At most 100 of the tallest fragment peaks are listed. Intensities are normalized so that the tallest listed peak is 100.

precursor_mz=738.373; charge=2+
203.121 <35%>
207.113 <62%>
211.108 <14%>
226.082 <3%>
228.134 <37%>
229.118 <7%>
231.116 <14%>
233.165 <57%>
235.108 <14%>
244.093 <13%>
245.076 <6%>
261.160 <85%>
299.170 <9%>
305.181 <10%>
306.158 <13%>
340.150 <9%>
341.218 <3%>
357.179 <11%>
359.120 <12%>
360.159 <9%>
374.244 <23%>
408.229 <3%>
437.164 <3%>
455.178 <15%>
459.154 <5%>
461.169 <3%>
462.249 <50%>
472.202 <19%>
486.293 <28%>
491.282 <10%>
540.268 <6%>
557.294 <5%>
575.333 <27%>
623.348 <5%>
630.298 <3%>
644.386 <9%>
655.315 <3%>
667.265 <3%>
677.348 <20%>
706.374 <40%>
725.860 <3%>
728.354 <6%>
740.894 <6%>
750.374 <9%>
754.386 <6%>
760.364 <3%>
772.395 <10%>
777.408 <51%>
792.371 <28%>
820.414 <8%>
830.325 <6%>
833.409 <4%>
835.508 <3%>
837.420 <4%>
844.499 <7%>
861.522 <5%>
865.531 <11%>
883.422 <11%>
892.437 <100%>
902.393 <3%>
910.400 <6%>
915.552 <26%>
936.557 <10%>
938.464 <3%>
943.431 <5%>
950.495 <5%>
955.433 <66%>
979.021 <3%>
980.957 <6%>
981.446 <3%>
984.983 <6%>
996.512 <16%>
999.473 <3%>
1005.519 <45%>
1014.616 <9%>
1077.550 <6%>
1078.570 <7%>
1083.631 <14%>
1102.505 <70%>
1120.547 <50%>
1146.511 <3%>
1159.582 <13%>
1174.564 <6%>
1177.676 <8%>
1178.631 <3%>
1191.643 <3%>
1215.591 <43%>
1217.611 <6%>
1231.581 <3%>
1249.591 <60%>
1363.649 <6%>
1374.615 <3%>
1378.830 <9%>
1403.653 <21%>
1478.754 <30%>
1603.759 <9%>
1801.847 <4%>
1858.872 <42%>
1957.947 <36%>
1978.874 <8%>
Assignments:
m/z 233.165: a2
m/z 261.160: b2
m/z 305.181: y3
m/z 374.244: b3
m/z 408.229: internal FLF
m/z 491.282: y5
m/z 677.348: y7
m/z 792.371: y8
m/z 955.433: y9
m/z 1102.505: y10
m/z 1215.591: y11
First choice: LFLFYDGESVTGK (99%)
Modified residues: none; Intensity explained: 25%; Bonds covered: 7 of 12; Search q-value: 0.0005; Protein match: Uncharacterized protein (NEMVEDRAFT_v1g229200, A7S1T2); Position in protein: 37-49; Organism: Nematostella vectensis; Observed mass: 1474.731 Da; Order taken from the database: L1-F2, G7-E8, S9-V10, T11-K13

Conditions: The sample originates from Nematostella vectensis. For digestion, trypsin was used. Spectra from Q Exactive. Charge deconvolution was applied to those fragments whose charge was readable.